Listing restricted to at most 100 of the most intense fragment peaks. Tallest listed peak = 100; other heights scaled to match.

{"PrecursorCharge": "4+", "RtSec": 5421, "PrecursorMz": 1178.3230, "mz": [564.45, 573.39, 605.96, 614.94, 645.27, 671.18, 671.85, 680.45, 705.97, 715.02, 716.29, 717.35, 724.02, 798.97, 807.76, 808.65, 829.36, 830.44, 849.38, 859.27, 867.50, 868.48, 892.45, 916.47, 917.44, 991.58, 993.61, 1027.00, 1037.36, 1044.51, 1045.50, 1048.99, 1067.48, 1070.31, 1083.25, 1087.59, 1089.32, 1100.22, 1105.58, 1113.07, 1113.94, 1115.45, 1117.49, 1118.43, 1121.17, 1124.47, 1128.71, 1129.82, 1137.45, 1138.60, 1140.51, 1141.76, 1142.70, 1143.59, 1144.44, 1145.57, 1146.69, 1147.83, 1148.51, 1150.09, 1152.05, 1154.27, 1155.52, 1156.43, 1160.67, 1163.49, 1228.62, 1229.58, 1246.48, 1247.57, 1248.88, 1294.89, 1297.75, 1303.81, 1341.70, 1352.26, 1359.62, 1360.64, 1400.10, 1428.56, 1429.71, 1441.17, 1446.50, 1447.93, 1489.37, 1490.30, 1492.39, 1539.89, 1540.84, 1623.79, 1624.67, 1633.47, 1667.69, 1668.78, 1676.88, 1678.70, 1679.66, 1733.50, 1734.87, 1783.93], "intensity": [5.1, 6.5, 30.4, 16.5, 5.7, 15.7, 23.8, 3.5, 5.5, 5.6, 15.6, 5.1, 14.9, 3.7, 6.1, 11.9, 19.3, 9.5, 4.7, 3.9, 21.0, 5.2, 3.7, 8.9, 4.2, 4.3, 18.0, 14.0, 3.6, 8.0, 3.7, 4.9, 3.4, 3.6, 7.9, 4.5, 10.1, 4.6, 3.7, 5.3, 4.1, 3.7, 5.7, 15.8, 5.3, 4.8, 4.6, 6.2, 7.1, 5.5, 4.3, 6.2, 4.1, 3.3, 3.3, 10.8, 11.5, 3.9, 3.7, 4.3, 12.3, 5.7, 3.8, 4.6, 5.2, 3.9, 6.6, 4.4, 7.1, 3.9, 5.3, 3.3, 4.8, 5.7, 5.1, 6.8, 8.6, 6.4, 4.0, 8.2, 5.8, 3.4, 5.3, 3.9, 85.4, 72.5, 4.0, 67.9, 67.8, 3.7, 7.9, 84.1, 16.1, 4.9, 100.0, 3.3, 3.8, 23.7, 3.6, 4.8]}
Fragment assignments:
* 645.27 = b4
* 716.29 = b5
* 717.35 = b5 13C
* 724.02 = b12++
* 829.36 = b6
* 830.44 = b6 13C
* 867.50 = b14++
* 916.47 = b7
* 917.44 = b7 13C
* 1027.00 = y26+++
* 1044.51 = b8
* 1045.50 = b8 13C
* 1145.57 = b9
* 1146.69 = y9
* 1147.83 = y9 13C
* 1152.05 = y19++
* 1246.48 = b10
* 1247.57 = b10 13C
* 1359.62 = b11
* 1360.64 = b11 13C
* 1489.37 = y25++
* 1539.89 = y26++
* 1667.69 = y28-NH3++ or y28-H2O++
* 1678.70 = y14-H2O
Candidate: [+229.1629]-TGQEALSQTTISWTPFQESSEYIISC[+57.0215]HPVGIDEEPLQFR 0.90
Mods: a TMT 6/10/11-plex tag on the N-terminus and carbamidomethylation on C26 | Precursor error: -3.6 ppm | Matched intensity: 32% | Backbone bonds with an ion: 13 of 38 | Observed mass: 4709.263 Da

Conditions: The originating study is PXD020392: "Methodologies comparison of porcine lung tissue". The specimen is from Sus scrofa domesticus. Recorded for this sample: material: lung tissue; tmt mix: control and hydrogen sulfide inhalation lung samples; fraction: fraction 4. The peptides result from digestion with trypsin. Instrument used: Orbitrap Fusion Lumos. Fragmentation used: CID. Fragment masses are of low resolution, good to about 0.5 m/z.